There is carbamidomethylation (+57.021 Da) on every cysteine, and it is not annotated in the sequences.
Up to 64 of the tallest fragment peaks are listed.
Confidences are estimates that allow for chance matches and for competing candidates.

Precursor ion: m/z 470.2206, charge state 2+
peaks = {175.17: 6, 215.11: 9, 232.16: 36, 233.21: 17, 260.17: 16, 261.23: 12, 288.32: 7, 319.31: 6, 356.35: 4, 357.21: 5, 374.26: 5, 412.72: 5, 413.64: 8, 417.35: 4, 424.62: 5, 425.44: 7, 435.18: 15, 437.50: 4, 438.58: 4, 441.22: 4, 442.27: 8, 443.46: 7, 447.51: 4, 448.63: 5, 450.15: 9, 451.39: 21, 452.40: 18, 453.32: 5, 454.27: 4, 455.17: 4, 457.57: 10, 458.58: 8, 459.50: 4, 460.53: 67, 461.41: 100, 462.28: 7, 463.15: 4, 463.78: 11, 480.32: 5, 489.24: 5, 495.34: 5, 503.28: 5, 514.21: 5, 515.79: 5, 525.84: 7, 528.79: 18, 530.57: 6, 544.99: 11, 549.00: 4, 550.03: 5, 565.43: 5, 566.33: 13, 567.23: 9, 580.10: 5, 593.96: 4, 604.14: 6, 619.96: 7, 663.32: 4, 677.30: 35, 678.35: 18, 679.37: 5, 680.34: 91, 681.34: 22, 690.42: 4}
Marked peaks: y1 +R (175.17), y2 +L (288.32), y3 +Y (451.39), y4 +D (566.33), y5 +N (680.34), b2 +CV (260.17), b3 +N (374.26), b4 +D (489.24), y5-NH3 (663.32), b3-NH3 (357.21), a2 (232.16), parent-H2O++ (461.41), y5 iso1 (681.34)
Ranked matches: {"CVNDYLR": 0.98}
Modifications: only the fixed ones; Chemical formula: C39H62N12O13S; Theoretical neutral mass: 938.4280 Da; Precursor error: -1.4 ppm; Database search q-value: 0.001; Taxon: Magallana gigas; Neutral mass: 938.427 Da

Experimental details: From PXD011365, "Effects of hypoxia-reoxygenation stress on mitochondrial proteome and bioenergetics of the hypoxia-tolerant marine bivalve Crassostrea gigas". Species: Magallana gigas. Sample conditions: material: gill mitochondria; extract: phosphoprotein-enriched mitochondrial proteins. Protein digestion was performed with trypsin. Fragment masses are of low resolution, good to about 0.5 m/z.